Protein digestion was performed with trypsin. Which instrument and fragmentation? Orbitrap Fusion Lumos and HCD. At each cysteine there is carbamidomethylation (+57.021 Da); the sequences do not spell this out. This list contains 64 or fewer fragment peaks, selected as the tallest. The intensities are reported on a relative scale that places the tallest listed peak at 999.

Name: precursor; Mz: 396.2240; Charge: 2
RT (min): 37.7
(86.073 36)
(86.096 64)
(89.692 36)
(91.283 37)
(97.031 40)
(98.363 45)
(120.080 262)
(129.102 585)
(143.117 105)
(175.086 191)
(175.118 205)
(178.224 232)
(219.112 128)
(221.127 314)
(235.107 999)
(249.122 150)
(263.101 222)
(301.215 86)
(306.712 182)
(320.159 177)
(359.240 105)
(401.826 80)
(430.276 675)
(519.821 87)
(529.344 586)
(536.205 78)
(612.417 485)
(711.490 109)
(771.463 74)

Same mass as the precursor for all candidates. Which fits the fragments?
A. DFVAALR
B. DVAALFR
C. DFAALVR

Choice A, DFVAALR. The b and y ion matches total 5 for A, 1 for B and 3 for C.

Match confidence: 0.90
Annotation: 86.096 = immonium L/I, 120.080 = immonium F, 175.118 = y1, 235.107 = a2, 263.101 = b2, 359.240 = y3, 430.276 = y4, 529.344 = y5